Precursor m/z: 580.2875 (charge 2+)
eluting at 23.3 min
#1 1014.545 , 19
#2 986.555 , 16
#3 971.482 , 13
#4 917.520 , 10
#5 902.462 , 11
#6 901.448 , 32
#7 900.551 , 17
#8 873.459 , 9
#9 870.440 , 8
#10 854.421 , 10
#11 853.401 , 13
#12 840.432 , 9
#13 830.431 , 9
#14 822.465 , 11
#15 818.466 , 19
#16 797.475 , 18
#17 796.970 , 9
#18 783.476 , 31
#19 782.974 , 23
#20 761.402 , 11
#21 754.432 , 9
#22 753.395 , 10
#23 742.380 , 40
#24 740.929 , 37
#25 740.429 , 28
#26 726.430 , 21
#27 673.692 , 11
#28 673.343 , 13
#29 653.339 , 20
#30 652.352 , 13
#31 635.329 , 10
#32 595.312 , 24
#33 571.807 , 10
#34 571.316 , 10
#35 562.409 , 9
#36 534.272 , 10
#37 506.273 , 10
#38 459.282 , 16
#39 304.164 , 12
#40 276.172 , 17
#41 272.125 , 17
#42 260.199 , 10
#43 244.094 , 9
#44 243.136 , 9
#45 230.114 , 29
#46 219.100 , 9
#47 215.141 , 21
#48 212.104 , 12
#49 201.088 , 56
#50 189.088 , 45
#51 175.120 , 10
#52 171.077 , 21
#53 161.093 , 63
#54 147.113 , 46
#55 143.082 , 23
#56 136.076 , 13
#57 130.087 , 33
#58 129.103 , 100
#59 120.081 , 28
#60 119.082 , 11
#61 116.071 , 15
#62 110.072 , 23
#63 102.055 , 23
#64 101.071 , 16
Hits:
- TSTQFKFTEA 0.99
Chemical formula: C52H78N12O18
Monoisotopic mass: 1158.5557 Da
Error: +4.1 ppm
Backbone bonds with an ion: 6 of 9
Precursor neutral mass: 1158.560 Da
Identified fragments:
  219.100 y2
  595.312 y5
  742.380 y6
  870.440 y7
  971.482 y8
  189.088 b2
  840.432 b7
  201.088 y2-18
  171.077 b2-18
  272.125 b3-18
  161.093 a2
  101.071 Imm-Q
  102.055 Imm-E
  120.081 Imm-F

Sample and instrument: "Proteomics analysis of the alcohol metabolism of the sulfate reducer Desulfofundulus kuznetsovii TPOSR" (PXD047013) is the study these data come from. The sample is from Desulfofundulus sp. TPOSR. Sample details: strain: TPOSR (DSM 110707); genome: GCF_011393055.1; material: cells; treatment: lactate (20 mM) as electron donor; time: mid-exponential phase. The digestion used trypsin. Fragmentation: HCD; instrument: Orbitrap Exploris 480.